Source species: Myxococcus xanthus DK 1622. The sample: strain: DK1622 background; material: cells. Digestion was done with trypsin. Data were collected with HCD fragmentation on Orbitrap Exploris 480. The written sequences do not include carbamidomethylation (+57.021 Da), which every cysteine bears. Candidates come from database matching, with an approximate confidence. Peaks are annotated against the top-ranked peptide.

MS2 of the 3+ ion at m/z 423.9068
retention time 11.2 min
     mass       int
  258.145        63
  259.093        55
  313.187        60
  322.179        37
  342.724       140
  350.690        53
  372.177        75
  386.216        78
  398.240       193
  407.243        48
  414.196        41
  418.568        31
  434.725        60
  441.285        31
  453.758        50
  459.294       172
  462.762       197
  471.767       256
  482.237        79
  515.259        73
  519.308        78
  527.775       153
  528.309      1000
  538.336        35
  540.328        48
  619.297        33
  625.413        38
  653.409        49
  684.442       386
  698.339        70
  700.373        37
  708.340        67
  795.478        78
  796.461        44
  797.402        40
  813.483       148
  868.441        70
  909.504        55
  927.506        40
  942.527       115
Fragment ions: [(459.294, "y4"), (684.442, "y6"), (342.724, "y6++"), (813.483, "y7"), (407.243, "y7++"), (942.527, "y8"), (471.767, "y8++"), (528.309, "y9++"), (441.285, "y4-H2O"), (795.478, "y7-H2O"), (796.461, "y7-NH3"), (398.240, "y7-H2O++"), (462.762, "y8-H2O++"), (519.308, "y9-H2O++"), (259.093, "internal EE"), (313.187, "internal KPS"), (372.177, "internal IEE"), (538.336, "internal PKPSK")]
Match: DVIEEPKPSKK (99%)
Calculated monoisotopic mass: 1268.6976 Da
Error: +0.7 ppm
Matched intensity: 71%
Bonds covered: 5 of 10
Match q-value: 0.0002
From protein: Large ribosomal subunit protein bL19 (rplS, Q1D6I1)
Protein positions: 112-122
Species: Myxococcus xanthus